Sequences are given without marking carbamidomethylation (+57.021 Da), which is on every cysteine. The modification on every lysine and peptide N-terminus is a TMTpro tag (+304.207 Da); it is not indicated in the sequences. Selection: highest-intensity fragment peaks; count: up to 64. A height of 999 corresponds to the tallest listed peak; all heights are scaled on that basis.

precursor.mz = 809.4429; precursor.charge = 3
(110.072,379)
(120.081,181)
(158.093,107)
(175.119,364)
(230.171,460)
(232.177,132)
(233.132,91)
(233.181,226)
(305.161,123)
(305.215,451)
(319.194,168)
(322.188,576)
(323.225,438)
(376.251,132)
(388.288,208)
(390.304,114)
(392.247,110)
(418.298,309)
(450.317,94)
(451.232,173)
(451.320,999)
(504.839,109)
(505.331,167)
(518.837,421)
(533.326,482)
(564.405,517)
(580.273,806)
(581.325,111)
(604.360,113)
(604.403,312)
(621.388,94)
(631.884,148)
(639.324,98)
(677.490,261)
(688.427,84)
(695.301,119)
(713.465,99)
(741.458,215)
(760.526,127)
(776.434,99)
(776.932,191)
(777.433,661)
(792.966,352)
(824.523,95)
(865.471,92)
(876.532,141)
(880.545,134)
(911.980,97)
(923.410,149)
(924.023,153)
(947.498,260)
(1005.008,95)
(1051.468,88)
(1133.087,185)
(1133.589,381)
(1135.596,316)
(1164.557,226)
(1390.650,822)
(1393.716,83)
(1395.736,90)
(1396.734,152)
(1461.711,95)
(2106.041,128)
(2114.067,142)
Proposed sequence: LDAKPELQDLDEEFR, probability 99%
Theoretical neutral mass: 2425.2986 Da; Precursor mass error: +3.4 ppm; Share of listed intensity explained: 43%; Cleavages seen: 12 of 14; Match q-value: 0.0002; Protein: WASH complex subunit 5 (WASHC5, Q12768); Taxon: Homo sapiens; Neutral mass: 2425.307 Da; Order not shown by the fragments: P5-E6, D9-L10
Labelled peaks:
- 120.081: imm. F
- 158.093: y1-NH3
- 175.119: y1
- 305.161: y2-NH3
- 305.215: cleaved tag
- 322.188: y2
- 390.304: a1
- 418.298: b1
- 451.232: y3
- 505.331: a2
- 518.837: b4++
- 533.326: b2
- 580.273: y4
- 604.360: b3
- 631.884: b6++
- 688.427: b7++
- 695.301: y5
- 911.980: y12++
- 923.410: y7
- 924.023: b11++
- 947.498: y13++
- 1005.008: y14++
- 1051.468: y8
- 1164.557: y9
- 1390.650: y11

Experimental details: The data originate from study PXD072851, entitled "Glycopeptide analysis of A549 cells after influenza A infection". Sample conditions: organism: Homo sapiens; influenza A virus; strain: A549; material: cells; fraction: F13. Digestion protease: trypsin. Which fragmentation method? HCD.